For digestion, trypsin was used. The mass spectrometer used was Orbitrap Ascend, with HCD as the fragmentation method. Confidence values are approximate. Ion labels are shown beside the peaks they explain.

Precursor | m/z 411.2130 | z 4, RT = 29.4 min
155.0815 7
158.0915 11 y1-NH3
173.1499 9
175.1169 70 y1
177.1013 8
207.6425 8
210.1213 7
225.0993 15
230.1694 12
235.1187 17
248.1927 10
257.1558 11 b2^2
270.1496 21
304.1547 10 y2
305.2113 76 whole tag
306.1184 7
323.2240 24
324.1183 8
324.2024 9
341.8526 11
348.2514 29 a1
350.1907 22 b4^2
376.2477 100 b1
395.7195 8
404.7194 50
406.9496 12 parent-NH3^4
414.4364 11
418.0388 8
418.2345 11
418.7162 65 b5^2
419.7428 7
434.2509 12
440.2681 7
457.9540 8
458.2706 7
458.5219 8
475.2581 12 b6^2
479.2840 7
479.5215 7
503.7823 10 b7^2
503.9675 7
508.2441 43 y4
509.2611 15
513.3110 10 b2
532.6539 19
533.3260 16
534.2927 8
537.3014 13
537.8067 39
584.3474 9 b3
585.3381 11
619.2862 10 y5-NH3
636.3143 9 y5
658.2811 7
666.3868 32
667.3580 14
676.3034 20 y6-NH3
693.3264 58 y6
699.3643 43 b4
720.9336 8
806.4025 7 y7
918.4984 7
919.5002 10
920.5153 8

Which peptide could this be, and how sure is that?
[TMTpro]-AHADHIGQGFER [99%]

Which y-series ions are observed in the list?
y1, y2, y4, y5, y6 and y7.

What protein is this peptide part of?
Lysine-specific demethylase RSBN1L (RSBN1L, Q6PCB5, Homo sapiens), residues 570 to 581 (other genes whose proteins hold it: 1).

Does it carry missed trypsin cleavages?
No.

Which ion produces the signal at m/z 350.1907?
m/z 350.1907 is labelled b4^2, which refers to the first 4 residues (AHAD), charge 2+.